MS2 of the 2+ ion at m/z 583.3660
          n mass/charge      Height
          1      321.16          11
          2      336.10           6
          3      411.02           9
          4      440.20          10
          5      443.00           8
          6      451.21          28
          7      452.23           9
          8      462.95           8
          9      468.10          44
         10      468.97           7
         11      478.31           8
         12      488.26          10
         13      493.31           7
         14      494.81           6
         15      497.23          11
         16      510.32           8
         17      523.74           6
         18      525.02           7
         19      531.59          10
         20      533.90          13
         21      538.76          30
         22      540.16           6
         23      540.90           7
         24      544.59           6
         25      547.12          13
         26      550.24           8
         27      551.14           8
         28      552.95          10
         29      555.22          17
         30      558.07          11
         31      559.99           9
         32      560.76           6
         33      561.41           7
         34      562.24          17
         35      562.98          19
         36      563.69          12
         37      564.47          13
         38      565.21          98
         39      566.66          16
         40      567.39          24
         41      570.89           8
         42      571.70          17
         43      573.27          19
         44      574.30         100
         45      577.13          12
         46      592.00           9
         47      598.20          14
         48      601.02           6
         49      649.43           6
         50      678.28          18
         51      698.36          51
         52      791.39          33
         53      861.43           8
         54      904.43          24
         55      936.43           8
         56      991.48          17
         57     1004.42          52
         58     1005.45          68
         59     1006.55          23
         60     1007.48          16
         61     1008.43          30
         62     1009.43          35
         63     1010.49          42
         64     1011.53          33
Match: [+304.2071]-YPLLISR
Assignment confidence: secure, 98%
Other contenders: none in contention
Modifications: a TMTpro tag on the N-terminus; Theoretical neutral mass: 1164.7191 Da; Explained intensity: 35%; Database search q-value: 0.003; From protein: Rho guanine nucleotide exchange factor 2 (ARHGEF2, Q92974); Measured neutral mass: 1164.717 Da; Order not fixed by the main ion series: none
Ion assignments: {"440.20": "a1", "468.10": "b1", "468.97": "b1 isotope", "488.26": "y4", "547.12": "b2-H2O", "565.21": "b2", "574.30": "parent-H2O²⁺", "678.28": "b3", "698.36": "y6", "791.39": "b4", "904.43": "b5", "991.48": "b6"}

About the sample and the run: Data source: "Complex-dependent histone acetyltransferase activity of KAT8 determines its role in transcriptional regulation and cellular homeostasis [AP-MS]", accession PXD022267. Material from Homo sapiens was analysed. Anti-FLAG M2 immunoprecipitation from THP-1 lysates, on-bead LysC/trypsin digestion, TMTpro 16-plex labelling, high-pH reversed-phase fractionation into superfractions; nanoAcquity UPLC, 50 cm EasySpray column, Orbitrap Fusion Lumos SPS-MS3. Proteins were proteolysed with trypsin. Tandem mass spectra were obtained on Orbitrap Fusion Lumos by means of CID fragmentation. Fragment m/z values are accurate only to about 0.5.